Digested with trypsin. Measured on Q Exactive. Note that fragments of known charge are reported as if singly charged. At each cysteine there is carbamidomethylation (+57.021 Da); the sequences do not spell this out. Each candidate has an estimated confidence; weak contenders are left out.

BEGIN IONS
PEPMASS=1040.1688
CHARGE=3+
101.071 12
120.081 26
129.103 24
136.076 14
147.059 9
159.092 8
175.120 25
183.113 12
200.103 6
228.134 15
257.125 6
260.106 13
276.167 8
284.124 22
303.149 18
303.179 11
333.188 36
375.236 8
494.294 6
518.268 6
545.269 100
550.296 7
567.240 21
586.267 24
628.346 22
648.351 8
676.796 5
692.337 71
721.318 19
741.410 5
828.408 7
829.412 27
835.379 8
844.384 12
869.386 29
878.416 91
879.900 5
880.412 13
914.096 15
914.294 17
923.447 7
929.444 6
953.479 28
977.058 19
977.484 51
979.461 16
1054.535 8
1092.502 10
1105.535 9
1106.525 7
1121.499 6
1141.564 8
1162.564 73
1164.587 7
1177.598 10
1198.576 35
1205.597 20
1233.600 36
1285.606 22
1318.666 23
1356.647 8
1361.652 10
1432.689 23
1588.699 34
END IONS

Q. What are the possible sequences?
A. VCVSLDRDFILNQSDASGSTGTFCIVTR (near certain, 99%)

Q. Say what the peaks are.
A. 101.071 immonium Q; 120.081 immonium F; 175.120 y1; 260.106 b2; 276.167 y2; 375.236 y3; 648.351 y5; 835.379 y16-17^2; 953.479 y8; 1054.535 y9; 1092.502 b9; 1141.564 y10; 1162.564 b22^2; 1177.598 a10; 1198.576 y11; 1205.597 b10; 1285.606 y12; 1318.666 b11; 1356.647 y13